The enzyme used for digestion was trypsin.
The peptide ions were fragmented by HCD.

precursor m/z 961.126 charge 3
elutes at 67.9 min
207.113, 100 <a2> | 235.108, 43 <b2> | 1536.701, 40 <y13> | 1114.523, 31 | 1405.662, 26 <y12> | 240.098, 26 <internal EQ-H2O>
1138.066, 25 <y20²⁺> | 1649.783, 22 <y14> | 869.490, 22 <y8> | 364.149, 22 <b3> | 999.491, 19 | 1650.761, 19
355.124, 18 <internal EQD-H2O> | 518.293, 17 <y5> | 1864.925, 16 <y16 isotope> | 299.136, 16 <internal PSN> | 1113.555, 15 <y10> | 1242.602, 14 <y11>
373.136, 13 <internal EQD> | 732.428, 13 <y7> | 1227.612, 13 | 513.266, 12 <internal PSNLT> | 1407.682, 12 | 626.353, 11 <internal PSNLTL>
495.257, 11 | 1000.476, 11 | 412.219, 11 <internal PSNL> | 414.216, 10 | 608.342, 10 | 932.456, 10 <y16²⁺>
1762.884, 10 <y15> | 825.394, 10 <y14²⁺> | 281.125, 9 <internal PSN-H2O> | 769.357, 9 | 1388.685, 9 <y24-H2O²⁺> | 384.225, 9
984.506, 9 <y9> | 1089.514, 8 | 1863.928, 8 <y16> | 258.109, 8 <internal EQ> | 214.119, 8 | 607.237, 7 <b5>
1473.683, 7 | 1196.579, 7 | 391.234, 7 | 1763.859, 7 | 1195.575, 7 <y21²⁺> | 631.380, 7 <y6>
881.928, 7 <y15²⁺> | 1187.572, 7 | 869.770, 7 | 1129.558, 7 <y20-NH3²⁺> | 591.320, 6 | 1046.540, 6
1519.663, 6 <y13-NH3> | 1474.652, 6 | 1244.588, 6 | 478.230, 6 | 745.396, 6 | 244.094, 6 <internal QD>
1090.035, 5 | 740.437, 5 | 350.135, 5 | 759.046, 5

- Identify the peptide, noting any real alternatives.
  #1 SFEQDPSNLTLIMYEEDHTIGNSIK: 0.99

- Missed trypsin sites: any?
  There are none.

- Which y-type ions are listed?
  y5, y6, y7, y8, y9, y10, y11, y12, y13, y14, y15, y16, y20 and y21.